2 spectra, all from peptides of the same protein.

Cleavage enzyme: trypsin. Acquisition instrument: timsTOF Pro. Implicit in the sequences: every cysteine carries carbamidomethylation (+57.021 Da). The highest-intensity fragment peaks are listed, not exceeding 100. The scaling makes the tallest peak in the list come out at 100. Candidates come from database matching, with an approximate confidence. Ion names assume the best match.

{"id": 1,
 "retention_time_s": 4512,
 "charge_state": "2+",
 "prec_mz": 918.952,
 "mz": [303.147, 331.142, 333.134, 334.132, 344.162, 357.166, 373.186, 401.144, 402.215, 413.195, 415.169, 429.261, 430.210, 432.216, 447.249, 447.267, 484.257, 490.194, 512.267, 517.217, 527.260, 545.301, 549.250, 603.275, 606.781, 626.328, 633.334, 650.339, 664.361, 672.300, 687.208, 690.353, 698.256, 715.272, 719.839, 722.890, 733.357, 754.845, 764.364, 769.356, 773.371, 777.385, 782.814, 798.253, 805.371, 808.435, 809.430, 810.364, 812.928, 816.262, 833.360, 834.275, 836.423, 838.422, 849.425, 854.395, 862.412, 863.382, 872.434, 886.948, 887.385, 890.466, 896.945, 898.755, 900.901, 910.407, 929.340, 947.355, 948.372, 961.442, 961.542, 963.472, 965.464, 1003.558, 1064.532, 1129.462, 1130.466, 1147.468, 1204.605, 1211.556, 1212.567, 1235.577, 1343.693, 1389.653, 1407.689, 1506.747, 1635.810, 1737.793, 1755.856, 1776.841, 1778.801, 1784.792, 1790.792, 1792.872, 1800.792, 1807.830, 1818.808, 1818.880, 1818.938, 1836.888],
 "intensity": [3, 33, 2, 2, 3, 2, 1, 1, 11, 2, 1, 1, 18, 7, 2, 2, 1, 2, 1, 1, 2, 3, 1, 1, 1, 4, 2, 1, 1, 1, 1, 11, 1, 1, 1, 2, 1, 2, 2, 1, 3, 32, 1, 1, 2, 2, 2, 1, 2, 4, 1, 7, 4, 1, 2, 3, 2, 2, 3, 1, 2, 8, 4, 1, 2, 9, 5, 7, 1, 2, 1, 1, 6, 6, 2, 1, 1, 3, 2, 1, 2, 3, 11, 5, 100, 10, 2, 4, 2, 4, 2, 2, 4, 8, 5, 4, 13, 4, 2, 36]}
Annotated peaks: y3 432.216; y4 545.301; y6 836.423; y7 965.464; y8 1064.532; y9 1211.556; y11 1407.689; y12 1506.747; b3 331.142; b4 430.210; b5 527.260; b6 626.328; b7 773.371; b8 872.434; y5-H2O 690.353; y11-CH4SO 1343.693; b8-CH4SO 808.435; a3 303.147; a4 402.215; p-CH4SO²⁺ 886.948; p 1836.888; PVM[+15.9949] internal 344.162
Leading candidate: CGLVPVM[+15.9949]VEQYIQER - secure, 99%

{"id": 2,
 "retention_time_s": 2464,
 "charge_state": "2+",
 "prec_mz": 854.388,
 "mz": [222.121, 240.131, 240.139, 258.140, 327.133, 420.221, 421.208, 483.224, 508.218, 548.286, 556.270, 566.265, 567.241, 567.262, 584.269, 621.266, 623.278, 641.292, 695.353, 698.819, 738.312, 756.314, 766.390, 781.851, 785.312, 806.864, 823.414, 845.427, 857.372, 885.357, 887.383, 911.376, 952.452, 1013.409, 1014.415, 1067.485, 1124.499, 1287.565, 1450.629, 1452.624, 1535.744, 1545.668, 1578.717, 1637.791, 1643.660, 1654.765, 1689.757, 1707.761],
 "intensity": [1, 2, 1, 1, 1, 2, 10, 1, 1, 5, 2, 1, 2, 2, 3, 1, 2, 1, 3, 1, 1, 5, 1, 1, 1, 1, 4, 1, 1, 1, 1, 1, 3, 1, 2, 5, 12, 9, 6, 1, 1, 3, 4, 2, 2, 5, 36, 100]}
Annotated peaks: y3 420.221; y4 548.286; y5 695.353; y6 766.390; y7 823.414; y8 952.452; y9 1067.485; y10 1124.499; y11 1287.565; y12 1450.629; y13 1578.717; b2 258.140; b3 421.208; b4 584.269; b5 641.292; b6 756.314; b7 885.357; b9 1013.409; b2-H2O 240.131; b4-H2O 566.265; b4-NH3 567.241; b5-H2O 623.278; b6-H2O 738.312; p 1707.761
Leading candidate: EKYYGDEGAFQCLK - secure, 99%

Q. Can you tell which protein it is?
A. Serotransferrin (LOC113115492, A0A6P6R004, Carassius auratus).

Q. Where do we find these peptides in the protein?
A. EKYYGDEGAFQCLK (192-205), CGLVPVMVEQYIQER (395-409).

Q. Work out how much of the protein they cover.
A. Coverage = 29/672 residues = 4%.